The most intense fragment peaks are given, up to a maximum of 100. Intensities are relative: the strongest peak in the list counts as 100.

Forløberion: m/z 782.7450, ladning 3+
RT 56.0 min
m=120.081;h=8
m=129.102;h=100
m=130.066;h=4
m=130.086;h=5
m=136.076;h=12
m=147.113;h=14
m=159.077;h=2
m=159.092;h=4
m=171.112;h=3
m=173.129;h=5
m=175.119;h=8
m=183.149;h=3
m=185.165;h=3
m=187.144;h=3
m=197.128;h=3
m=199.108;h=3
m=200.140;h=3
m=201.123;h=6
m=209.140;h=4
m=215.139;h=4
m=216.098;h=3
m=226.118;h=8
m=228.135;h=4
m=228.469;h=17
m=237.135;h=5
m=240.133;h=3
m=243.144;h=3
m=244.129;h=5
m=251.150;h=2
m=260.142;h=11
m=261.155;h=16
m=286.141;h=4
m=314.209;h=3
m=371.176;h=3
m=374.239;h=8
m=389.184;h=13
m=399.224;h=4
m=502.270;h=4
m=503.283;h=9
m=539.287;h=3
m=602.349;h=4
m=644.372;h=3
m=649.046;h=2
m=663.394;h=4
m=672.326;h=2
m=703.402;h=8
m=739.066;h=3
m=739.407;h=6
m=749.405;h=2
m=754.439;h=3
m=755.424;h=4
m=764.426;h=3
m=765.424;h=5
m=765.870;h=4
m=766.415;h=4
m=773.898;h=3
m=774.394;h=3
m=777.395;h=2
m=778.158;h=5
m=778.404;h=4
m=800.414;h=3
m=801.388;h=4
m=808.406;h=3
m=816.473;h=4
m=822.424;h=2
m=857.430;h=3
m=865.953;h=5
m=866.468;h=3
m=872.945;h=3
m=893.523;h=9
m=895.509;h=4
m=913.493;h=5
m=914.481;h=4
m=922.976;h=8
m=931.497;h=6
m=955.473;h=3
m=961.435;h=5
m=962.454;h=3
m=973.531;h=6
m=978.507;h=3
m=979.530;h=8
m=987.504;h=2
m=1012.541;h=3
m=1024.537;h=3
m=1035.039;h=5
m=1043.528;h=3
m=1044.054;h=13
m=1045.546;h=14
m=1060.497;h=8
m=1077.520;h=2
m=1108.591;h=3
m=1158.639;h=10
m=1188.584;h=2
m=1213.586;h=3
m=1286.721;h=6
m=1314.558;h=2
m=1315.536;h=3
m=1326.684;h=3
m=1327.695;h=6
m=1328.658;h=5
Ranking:
1) MKEINSEEVKINDITVEINK | very strong, 99%
Modifications: none | Elemental formula: C100H172N26O36S | Calculated mass: 2345.2148 Da | Error: -0.7 ppm | Explained intensity: 56% | Backbone bonds with an ion: 17 of 19 | Source protein: N-acetyltransferase ESCO1 (ESCO1, Q5FWF5) | Location: 455-474 | Protein's organism: Homo sapiens | Measured neutral mass: 2345.213 Da | Order taken from the database: S6-E8
Interpreted peaks:
y1	147.113
y2	261.155
y3	374.239
y4	503.283
y5	602.349
y6	703.402
y7	816.473
y8	931.497
y9	1045.546
y10	1158.639
y11	1286.721
y15^2	865.953
y16^2	922.976
y17^2	979.530
y18^2	1044.054
y19^3	739.066
b2	260.142
b3	389.184
b4	502.270
b8	961.435
b9	1060.497
b10	1188.584
b13^2	765.870
b14^2	822.424
b15^2	872.945
b18^2	1043.528
y1-H2O	129.102
y1-NH3	130.086
y2-NH3	244.129
y4-H2O^2	243.144
y8-H2O	913.493
y8-NH3	914.481
y13-NH3^2	749.405
b3-H2O	371.176
b18-NH3^2	1035.039
ITV internal	314.209
y19^3 M+1	739.407

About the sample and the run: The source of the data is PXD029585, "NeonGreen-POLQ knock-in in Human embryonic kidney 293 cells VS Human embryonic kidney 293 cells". Sample organism: Homo sapiens. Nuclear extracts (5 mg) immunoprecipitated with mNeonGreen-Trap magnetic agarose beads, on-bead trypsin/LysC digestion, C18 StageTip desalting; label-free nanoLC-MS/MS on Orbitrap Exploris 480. Conditions of this sample: strain: HEK-293T; material: nuclear extract; extract: mNeonGreen-Trap immunoprecipitation. The sample was digested using trypsin. Fragmentation was carried out by HCD, with Orbitrap Exploris 480 as the instrument.